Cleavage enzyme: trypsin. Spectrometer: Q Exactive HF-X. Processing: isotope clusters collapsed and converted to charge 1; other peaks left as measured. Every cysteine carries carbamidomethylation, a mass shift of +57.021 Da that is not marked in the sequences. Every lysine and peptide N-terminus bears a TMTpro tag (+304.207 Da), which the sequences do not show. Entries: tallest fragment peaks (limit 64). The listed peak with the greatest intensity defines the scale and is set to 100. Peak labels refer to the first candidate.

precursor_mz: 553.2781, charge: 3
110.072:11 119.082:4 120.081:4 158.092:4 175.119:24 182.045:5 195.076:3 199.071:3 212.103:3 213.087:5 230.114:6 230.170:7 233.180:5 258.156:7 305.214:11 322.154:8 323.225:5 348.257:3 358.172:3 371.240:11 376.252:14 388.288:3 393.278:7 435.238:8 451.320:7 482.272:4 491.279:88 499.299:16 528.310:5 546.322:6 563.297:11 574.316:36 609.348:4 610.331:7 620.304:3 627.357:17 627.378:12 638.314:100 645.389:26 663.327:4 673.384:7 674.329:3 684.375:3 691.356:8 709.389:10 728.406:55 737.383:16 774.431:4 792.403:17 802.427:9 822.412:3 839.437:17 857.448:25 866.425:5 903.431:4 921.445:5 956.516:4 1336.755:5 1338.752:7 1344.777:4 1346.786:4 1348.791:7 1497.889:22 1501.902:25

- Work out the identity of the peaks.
  175.119: y1 +R | 322.154: y2 +M[Oxidation] | 435.238: y3 +L | 563.297: y4 +Q | 691.356: y5 +Q | 792.403: y6 +T | 921.445: y7 +E | 376.252: b1 +A | 491.279: b2 +D | 638.314: b3 +M[Oxidation] | 737.383: b4 +V | 866.425: b5 +E | 158.092: y1-17 | 258.156: y2-64 | 371.240: y3-64 | 499.299: y4-64 | 627.357: y5-64 | 674.329: y5-17 | 728.406: y6-64 | 857.448: y7-64 | 903.431: y7-18 | 956.516: y8-64 | 574.316: b3-64 | 620.304: b3-18 | 673.384: b4-64 | 802.427: b5-64 | 348.257: a1 | 709.389: a4 | 212.103: internal-TQ-18 | 230.114: internal-TQ | 358.172: internal-TQQ | 305.214: tag ion

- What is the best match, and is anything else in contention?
  ADM[Oxidation]VETQQLM[Oxidation]R
Est. probability: 99%

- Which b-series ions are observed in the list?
  b1, b2, b3, b4 and b5.

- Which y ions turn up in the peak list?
  y1, y2, y3, y4, y5, y6 and y7.